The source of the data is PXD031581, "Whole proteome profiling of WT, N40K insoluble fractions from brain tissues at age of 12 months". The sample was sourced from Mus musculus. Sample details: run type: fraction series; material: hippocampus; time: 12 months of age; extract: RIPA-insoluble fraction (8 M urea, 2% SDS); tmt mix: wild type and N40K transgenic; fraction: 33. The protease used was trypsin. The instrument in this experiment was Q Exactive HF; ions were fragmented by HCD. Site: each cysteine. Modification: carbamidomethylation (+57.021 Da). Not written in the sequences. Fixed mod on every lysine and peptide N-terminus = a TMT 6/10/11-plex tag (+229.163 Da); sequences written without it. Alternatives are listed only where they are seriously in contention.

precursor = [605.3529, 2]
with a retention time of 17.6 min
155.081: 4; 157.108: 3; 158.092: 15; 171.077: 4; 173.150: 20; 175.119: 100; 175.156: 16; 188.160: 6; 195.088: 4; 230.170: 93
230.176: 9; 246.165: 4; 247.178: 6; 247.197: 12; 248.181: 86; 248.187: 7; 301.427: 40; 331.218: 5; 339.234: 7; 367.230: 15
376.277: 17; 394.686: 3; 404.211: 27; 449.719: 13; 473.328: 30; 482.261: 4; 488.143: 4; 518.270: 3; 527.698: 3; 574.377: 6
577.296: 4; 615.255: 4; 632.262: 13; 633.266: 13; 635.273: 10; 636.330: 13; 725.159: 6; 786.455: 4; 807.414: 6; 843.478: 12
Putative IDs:
#1 HGPDTPK - 0.98
Elemental formula: C48[13C]8H90N12[15N]2O15
Precursor error: -0.6 ppm
Share of listed intensity explained: 30%
Bonds covered: 5 of 6
Source protein: Hamartin (Tsc1, Q9EP53)
Taxon: Mus musculus
Observed mass: 1208.691 Da
Order not fixed by the main ion series: P3-D4
Interpreted peaks: tag ion (230.170); a1+ (339.234); b1+ (367.230); y1+ (376.277); y2+ (473.328); y3+ (574.377); b4+ (636.330); y5+ (786.455); y6+ (843.478)